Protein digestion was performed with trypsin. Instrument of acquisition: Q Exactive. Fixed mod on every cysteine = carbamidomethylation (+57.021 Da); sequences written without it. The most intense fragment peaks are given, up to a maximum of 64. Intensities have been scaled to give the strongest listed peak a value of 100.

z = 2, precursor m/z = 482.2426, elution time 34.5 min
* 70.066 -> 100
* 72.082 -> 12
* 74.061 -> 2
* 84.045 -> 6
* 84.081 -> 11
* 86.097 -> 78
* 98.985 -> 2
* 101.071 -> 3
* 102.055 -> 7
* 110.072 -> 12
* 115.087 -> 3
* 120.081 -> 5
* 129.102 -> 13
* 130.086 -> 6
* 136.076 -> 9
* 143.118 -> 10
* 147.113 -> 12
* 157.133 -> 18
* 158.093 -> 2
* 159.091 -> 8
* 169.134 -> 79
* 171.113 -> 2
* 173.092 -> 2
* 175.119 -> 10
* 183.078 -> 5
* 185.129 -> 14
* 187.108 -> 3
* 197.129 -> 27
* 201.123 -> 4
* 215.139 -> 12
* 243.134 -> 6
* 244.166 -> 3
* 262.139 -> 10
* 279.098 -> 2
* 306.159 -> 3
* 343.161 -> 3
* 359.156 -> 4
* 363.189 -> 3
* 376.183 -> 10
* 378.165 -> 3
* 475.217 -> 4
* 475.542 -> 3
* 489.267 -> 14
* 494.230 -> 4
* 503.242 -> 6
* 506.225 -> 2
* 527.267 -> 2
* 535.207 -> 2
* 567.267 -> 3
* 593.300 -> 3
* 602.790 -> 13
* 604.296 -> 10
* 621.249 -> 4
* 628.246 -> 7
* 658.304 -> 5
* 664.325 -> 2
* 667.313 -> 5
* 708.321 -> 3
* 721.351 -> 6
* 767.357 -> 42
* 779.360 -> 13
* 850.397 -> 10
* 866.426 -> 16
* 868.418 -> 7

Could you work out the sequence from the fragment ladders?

The precursor appears at m/z 482.2426 with charge 2+; its neutral mass is 962.471 Da.

Reading the y ions from the C-terminus, with water plus a proton (19.018) as the start:
y1 147.113: +128.095 = K
y2 262.139: +115.026 = D
y3 376.183: +114.044 = N
y4 489.267: +113.084 = L/I
y5 604.296: +115.029 = D
y6 767.357: +163.061 = Y
y7 866.426: +99.069 = V
Mass difference, last y ion to MH+: 97.05 = P

For the b series, read from the N-terminus and start from a proton (1.007):
b2 197.129: +196.122 = maybe P + V; order not shown
b4 475.217: +278.088 = maybe D + Y, or M + M(+15.99); order not shown

The matching peptide is PVYDLNDK; 962.471 Da is its calculated mass. Note that the steps do not separate L from I.

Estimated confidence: 0.99
Matched peaks: 147.113 = y1; 262.139 = y2; 376.183 = y3; 489.267 = y4; 604.296 = y5; 767.357 = y6; 866.426 = y7; 197.129 = b2; 475.217 = b4; 129.102 = y1-H2O; 130.086 = y1-NH3; 359.156 = y3-NH3; 169.134 = a2; 279.098 = int YD; 343.161 = int DLN; 378.165 = int VYD; 506.225 = int YDLN; 70.066 = imm P; 72.082 = imm V; 84.081 = imm K-NH3; 86.097 = imm L/I; 136.076 = imm Y